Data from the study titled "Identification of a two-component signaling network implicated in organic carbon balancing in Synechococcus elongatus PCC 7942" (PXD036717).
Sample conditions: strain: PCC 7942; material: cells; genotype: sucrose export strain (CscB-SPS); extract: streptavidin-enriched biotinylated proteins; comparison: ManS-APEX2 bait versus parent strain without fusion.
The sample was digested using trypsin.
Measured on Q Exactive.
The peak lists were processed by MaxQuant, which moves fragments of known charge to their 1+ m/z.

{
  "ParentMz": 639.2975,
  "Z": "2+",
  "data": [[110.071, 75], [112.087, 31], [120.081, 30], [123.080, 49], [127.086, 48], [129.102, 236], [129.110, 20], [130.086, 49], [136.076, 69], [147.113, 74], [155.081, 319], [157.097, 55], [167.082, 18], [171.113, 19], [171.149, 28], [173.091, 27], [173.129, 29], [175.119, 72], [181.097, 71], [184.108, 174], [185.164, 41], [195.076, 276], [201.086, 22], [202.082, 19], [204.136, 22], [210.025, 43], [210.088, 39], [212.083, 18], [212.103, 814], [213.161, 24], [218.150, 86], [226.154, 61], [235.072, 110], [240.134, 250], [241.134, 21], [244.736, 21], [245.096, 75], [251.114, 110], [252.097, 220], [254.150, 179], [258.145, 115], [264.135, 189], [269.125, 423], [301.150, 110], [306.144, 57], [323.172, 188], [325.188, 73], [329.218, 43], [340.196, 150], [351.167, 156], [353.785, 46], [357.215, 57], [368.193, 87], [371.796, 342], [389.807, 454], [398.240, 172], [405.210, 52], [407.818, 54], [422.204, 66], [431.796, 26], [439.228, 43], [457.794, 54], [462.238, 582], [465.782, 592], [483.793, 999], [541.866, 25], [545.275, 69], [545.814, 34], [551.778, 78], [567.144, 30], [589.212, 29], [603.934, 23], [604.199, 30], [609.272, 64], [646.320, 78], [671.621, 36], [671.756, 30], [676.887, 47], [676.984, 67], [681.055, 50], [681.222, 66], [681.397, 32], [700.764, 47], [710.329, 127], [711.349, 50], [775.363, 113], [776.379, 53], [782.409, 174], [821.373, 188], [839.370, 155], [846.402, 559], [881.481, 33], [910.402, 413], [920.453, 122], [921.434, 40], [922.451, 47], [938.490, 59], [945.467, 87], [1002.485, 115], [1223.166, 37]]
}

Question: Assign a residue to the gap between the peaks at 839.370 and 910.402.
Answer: The match is alanine (A): gap 71.032, residue mass 71.037.

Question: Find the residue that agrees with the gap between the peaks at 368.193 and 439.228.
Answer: The observed gap, 71.035, agrees with the residue mass of alanine (A), 71.037.

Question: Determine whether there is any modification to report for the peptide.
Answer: Yes, this peptide has oxidation on M8 and oxidation on M10.

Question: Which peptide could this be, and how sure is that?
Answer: NPGVAETM[+15.9949]PM[+15.9949]AK
Match confidence: 99%
Alternative assignments: none found

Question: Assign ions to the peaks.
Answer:
  129.102 y1-18
  130.086 y1-17
  147.113 y1
  184.108 a2
  195.076 b2-17
  212.103 b2
  218.150 y2
  251.114 b3-18
  252.097 b3-17
  254.150 int PGV
  269.125 b3
  325.188 int PGVA
  340.196 a4
  351.167 b4-17
  368.193 b4
  398.240 y4-64
  422.204 b5-17
  439.228 b5
  462.238 y4
  545.275 y5-64
  609.272 y5
  646.320 y6-64
  775.363 y7-64
  839.370 y7
  846.402 y8-64
  910.402 y8
  945.467 y9-64

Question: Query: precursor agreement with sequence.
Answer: Compared with the calculated m/z (639.2969), the error amounts to +1.0 ppm.

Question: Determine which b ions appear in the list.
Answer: b2, b3, b4 and b5.